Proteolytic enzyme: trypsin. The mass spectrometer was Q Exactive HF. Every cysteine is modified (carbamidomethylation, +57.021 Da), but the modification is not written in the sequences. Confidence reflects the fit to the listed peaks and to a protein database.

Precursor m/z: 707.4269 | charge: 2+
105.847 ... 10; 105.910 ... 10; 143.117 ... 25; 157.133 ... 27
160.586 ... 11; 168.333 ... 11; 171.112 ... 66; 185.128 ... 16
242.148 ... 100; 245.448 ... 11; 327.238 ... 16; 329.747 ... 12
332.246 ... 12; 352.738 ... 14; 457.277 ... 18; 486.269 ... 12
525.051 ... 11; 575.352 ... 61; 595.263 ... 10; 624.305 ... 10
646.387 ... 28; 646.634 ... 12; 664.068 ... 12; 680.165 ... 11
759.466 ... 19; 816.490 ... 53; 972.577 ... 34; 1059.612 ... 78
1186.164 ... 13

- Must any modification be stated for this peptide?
  No, none.

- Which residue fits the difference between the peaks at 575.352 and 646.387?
  Gap of 71.035 observed, consistent with residue mass 71.037 for alanine (A).

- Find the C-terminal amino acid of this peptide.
  Lysine, i.e. K.

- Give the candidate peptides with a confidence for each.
  GIAISGVGLAPFALK, 99%

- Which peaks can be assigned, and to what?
  242.148 b3, 1059.612 y11, 171.112 b2, 575.352 y5, 816.490 y8, 972.577 y10, 646.387 y6, 157.133 int IA-CO, 143.117 a2, 759.466 y7, 185.128 int IA

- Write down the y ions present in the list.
  y5, y6, y7, y8, y10 and y11.

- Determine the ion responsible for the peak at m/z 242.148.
  Ion b3 is the peak at m/z 242.148: the first 3 residues (GIA), charge 1+.

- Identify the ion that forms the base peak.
  The ion b3 accounts for m/z 242.148: the first 3 residues (GIA), charge 1+.

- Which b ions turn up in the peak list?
  b2 and b3.